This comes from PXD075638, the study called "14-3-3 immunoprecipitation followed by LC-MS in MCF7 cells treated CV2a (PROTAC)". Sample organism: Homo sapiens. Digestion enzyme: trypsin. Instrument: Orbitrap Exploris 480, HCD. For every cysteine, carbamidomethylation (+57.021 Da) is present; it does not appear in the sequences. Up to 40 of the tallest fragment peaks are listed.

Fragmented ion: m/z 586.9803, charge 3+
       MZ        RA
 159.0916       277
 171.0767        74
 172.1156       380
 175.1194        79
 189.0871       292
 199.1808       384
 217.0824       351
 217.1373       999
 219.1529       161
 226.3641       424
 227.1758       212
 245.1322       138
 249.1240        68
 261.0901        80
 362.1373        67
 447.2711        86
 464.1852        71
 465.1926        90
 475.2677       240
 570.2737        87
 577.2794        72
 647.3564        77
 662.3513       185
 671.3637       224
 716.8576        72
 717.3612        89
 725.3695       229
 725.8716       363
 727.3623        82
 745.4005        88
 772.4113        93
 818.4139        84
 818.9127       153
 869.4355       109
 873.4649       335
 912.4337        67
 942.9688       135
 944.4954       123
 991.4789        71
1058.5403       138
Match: LLMETLNATTPHYVR (99%)
PTMs: none | Molecular formula: C78H127N21O23S | Calculated monoisotopic mass: 1757.9134 Da | Neutral mass: 1757.919 Da
Annotated peaks: y(1) (175.1194) | y(5) (671.3637) | y(6) (772.4113) | y(7) (873.4649) | y(8) (944.4954) | y(9) (1058.5403) | b(2) (227.1758) | a(2) (199.1808) | internal MET (362.1373)